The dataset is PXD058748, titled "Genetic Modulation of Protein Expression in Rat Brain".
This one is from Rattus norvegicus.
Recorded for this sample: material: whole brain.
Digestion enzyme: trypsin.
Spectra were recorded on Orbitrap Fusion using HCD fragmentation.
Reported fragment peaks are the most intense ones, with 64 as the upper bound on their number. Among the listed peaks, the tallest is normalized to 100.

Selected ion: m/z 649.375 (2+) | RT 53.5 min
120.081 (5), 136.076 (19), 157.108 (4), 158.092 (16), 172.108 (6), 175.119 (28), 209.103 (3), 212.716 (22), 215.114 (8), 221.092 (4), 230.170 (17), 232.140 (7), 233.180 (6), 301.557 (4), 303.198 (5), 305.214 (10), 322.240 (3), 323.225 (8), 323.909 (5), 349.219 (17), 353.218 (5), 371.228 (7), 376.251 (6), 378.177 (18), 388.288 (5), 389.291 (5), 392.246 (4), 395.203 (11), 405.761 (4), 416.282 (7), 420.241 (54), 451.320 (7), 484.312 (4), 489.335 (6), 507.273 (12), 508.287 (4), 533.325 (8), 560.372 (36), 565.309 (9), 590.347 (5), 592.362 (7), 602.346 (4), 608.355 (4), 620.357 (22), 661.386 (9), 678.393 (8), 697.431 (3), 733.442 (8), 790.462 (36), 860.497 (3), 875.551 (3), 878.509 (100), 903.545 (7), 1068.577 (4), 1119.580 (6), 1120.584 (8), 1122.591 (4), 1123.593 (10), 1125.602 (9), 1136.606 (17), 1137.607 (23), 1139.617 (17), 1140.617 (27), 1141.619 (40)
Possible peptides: {"(tmtpro)-DSLLGIYGR": 0.99}
Formula: C52[13C]7H97N13[15N]2O17; Monoisotopic mass: 1296.7362 Da; Backbone bonds with an ion: 8 of 8; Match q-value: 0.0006; Order not shown by the fragments: none
Peak assignments: 136.076 immonium Y | 157.108 y1-H2O | 158.092 y1-NH3 | 175.119 y1 | 215.114 y2-NH3 | 221.092 int(YG) | 232.140 y2 | 305.214 cleaved tag | 371.228 int(SLLG) | 378.177 y3-NH3 | 392.246 a1 | 395.203 y3 | 420.241 b1 | 507.273 b2 | 508.287 y4 | 565.309 y5 | 592.362 a3 | 602.346 b3-H2O | 620.357 b3 | 678.393 y6 | 733.442 b4 | 790.462 b5 | 860.497 y8-H2O | 875.551 a6 | 878.509 y8 | 903.545 b6